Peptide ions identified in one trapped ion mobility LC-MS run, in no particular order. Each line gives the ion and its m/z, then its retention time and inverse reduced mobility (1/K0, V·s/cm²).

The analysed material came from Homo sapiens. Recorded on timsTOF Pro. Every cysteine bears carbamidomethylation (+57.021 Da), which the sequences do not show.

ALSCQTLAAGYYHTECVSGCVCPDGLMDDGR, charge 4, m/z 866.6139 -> 1/K0 1.017, RT 67.6 min
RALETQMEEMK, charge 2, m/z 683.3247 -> 1/K0 0.982, RT 30.7 min
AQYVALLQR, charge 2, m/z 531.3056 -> 1/K0 0.897, RT 48.4 min
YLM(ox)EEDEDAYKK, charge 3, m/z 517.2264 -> 1/K0 0.807, RT 27.3 min
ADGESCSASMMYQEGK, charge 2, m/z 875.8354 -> 1/K0 1.032, RT 34.4 min
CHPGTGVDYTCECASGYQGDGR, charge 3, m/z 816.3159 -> 1/K0 0.920, RT 33.7 min
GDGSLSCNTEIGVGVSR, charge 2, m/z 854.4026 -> 1/K0 1.058, RT 45.4 min
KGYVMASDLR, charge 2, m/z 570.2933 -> 1/K0 0.923, RT 30.3 min
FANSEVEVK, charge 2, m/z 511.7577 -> 1/K0 0.885, RT 29.4 min
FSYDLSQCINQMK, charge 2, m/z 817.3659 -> 1/K0 1.062, RT 65.4 min
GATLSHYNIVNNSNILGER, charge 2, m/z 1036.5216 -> 1/K0 1.222, RT 55.8 min
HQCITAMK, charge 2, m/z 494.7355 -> 1/K0 0.843, RT 12.8 min
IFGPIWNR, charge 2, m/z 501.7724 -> 1/K0 0.832, RT 60.9 min
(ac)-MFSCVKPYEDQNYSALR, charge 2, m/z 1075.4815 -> 1/K0 1.231, RT 71.1 min
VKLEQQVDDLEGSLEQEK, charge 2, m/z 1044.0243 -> 1/K0 1.192, RT 60.5 min
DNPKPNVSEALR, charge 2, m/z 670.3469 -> 1/K0 0.957, RT 31.8 min
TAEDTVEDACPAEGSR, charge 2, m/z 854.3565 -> 1/K0 1.036, RT 31.0 min
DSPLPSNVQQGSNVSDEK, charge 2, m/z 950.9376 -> 1/K0 1.117, RT 39.7 min
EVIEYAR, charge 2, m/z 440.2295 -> 1/K0 0.847, RT 29.2 min
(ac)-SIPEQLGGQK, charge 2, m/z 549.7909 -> 1/K0 0.865, RT 25.4 min
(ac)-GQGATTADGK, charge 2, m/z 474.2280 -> 1/K0 0.815, RT 27.1 min
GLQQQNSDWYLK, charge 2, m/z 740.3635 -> 1/K0 1.018, RT 49.1 min
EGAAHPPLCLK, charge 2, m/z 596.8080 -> 1/K0 0.910, RT 31.7 min
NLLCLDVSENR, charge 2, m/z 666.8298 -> 1/K0 0.974, RT 58.3 min
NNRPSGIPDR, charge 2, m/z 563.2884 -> 1/K0 0.859, RT 17.1 min
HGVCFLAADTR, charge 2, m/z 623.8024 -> 1/K0 0.942, RT 36.8 min
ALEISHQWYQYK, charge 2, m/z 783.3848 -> 1/K0 1.069, RT 50.5 min
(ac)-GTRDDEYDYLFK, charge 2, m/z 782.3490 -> 1/K0 1.030, RT 63.2 min
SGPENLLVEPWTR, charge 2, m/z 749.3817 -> 1/K0 1.020, RT 72.1 min
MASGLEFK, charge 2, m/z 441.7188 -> 1/K0 0.797, RT 38.0 min
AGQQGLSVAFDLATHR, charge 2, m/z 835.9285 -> 1/K0 1.141, RT 60.4 min
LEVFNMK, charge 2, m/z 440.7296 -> 1/K0 0.794, RT 48.8 min
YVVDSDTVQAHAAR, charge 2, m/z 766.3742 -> 1/K0 1.053, RT 31.6 min
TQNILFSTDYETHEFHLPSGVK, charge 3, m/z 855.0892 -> 1/K0 1.015, RT 70.8 min
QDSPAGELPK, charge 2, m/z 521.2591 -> 1/K0 0.881, RT 30.0 min
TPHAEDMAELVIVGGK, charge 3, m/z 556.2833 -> 1/K0 0.854, RT 59.4 min
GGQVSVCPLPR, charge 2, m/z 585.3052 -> 1/K0 0.894, RT 38.9 min
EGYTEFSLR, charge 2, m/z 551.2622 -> 1/K0 0.879, RT 49.4 min
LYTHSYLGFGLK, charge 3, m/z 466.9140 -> 1/K0 0.760, RT 55.5 min
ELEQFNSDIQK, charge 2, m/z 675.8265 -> 1/K0 0.988, RT 41.1 min
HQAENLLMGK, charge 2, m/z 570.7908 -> 1/K0 0.915, RT 28.5 min
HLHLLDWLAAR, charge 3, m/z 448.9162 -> 1/K0 0.786, RT 71.9 min
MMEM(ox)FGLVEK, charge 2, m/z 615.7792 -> 1/K0 0.937, RT 55.6 min
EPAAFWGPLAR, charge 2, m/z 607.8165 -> 1/K0 0.914, RT 67.6 min
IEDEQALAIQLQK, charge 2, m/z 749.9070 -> 1/K0 1.019, RT 56.2 min
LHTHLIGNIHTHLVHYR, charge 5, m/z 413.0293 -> 1/K0 0.791, RT 33.4 min
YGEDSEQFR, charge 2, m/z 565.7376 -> 1/K0 0.878, RT 27.8 min
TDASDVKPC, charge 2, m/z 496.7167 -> 1/K0 0.816, RT 19.7 min
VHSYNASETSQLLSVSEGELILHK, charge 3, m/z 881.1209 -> 1/K0 1.114, RT 68.9 min
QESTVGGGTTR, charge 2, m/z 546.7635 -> 1/K0 0.839, RT 2.8 min
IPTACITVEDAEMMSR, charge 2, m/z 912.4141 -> 1/K0 1.172, RT 65.6 min
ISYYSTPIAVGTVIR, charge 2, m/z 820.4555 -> 1/K0 1.067, RT 71.8 min
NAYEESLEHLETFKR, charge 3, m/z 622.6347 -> 1/K0 0.874, RT 53.3 min
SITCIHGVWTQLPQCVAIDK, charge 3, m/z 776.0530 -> 1/K0 0.927, RT 71.0 min